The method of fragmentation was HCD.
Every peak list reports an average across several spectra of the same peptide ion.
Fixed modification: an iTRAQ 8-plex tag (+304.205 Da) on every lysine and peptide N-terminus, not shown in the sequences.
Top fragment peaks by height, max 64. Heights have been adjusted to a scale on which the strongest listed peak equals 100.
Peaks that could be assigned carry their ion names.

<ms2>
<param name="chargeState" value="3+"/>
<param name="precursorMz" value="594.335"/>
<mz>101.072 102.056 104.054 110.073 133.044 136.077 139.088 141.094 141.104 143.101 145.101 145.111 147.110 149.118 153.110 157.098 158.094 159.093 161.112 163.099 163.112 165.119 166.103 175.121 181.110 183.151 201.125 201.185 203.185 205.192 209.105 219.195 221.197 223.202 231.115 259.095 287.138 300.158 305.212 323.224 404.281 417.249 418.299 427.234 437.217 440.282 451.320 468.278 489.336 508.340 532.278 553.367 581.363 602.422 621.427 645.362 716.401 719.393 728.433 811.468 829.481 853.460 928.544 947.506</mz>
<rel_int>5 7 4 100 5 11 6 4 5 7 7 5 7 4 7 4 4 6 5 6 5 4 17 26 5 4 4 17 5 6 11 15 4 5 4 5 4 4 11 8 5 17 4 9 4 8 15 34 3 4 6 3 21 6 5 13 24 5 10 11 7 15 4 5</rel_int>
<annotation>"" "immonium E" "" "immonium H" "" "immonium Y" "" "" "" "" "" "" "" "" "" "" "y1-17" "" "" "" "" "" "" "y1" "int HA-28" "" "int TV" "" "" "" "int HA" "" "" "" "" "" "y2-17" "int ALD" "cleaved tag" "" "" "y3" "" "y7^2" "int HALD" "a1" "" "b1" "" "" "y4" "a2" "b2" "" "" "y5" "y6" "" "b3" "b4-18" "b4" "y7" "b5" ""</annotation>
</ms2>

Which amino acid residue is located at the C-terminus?
Arginine, i.e. R.

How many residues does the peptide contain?
Length: 12 residues.

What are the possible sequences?
YIFTVHALDIER - near certain